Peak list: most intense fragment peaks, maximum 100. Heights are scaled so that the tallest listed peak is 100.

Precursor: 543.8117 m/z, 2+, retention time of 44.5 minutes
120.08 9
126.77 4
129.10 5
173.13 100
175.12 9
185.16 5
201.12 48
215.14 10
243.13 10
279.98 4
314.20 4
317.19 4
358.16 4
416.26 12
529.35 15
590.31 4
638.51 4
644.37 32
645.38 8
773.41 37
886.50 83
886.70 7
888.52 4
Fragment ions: y1 at 175.12, y3 at 317.19, y4 at 416.26, y5 at 529.35, y6 at 644.37, y7 at 773.41, y8 at 886.50, b2 at 201.12, b3 at 314.20, a2 at 173.13, int. LE-CO at 215.14, int. LE at 243.13, int. LED at 358.16
Best candidate: TVLEDLVAAR
Confidence: 99%
Modifications: none
Calculated mass: 1085.6081 Da
Explained intensity: 88%
Protein match: DH domain-containing protein (cgef-1, H2KYI7)
Protein positions: 720-729
Order taken from the database: T1-V2

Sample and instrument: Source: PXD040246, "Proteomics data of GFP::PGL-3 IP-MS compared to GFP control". Source species: Caenorhabditis elegans. Conditions of this sample: material: embryos; treatment: heat stress (26 °C); extract: GFP-Trap immunoprecipitation. The protease here was trypsin. Fragment spectra were generated by HCD and measured on Orbitrap Exploris 480.